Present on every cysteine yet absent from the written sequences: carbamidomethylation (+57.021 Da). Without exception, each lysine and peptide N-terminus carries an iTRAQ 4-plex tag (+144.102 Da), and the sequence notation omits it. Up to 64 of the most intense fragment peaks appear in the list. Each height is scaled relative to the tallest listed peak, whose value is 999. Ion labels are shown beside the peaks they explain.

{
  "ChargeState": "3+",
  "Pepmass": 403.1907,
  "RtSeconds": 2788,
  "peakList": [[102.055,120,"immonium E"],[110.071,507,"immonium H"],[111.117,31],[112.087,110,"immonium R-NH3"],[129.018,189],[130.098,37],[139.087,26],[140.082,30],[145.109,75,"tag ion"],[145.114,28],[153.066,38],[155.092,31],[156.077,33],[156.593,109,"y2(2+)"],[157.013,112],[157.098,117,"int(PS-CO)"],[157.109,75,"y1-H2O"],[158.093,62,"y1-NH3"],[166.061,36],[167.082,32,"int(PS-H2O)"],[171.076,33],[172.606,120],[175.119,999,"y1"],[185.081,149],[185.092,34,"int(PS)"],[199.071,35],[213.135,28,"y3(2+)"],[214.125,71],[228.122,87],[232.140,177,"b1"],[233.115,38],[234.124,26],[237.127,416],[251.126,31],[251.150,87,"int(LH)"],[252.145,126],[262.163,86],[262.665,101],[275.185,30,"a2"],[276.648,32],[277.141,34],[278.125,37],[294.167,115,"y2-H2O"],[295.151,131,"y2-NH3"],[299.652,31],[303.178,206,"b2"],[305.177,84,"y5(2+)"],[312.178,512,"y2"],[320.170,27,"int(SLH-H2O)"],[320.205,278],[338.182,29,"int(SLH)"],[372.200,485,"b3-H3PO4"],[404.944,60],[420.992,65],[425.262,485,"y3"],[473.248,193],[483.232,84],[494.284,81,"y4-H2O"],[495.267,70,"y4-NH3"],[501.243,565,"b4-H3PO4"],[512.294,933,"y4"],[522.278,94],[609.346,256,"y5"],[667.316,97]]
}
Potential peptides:
1) SAS(+79.97)EPSLHR: 0.99
Theoretical neutral mass: 1206.5516 Da | Matched intensity: 69% | Cleavages seen: 7 of 8 | Neutral mass: 1206.550 Da | Stretches of unproven order: S3-E4

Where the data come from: This sample is of Mus musculus origin. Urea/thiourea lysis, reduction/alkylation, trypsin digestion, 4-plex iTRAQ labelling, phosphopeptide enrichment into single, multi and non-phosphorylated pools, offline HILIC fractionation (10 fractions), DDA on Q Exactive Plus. Sample conditions: material: primary astrocytes; extract: singly phosphorylated peptides; fraction: 2. The sample was digested using trypsin.